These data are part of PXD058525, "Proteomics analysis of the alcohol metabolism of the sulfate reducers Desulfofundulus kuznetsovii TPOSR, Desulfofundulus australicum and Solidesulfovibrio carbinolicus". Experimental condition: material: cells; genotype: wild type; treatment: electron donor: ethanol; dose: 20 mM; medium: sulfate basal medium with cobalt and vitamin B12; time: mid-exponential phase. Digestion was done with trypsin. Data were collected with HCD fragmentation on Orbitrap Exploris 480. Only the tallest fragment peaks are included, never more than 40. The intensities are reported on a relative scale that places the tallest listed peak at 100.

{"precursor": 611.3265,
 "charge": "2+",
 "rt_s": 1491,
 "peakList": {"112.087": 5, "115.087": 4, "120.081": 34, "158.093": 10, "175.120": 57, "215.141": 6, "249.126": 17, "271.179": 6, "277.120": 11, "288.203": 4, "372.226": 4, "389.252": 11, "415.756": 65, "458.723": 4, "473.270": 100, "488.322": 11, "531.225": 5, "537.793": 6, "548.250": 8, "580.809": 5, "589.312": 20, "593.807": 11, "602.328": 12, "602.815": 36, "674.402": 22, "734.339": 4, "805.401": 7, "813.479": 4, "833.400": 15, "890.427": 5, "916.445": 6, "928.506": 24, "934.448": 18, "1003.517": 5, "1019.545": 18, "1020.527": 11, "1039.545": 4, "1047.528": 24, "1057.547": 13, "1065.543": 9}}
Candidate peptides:
1) FEDRWVTLR - confident, 99%
Elemental formula: C56H84N16O15; Matched intensity: 83%; Backbone bonds with an ion: 8 of 8; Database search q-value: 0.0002; Protein: Phosphoribosylformylglycinamidine synthase (C3Y92_11965, A0A4P6HRH7); Protein positions: 138-146; Observed mass: 1220.638 Da
Assignments: 473.270 = y(7)^2 | 415.756 = y(6)^2 | 175.120 = y(1) | 602.815 = precursor-NH3^2 | 120.081 = imm. F | 928.506 = y(7)-NH3 | 1047.528 = b(8) | 674.402 = y(5) | 934.448 = b(7) | 249.126 = a(2) | 833.400 = b(6) | 1057.547 = y(8)-NH3 | 389.252 = y(3) | 277.120 = b(2) | 488.322 = y(4) | 158.093 = y(1)-NH3 | 548.250 = b(4) | 805.401 = a(6) | 916.445 = b(7)-H2O | 537.793 = y(8)^2 | 215.141 = int TL | 271.179 = y(2)-NH3 | 112.087 = imm. R-NH3 | 531.225 = b(4)-NH3 | 288.203 = y(2) | 813.479 = y(6)-NH3 | 372.226 = y(3)-NH3 | 458.723 = b(7)-H2O^2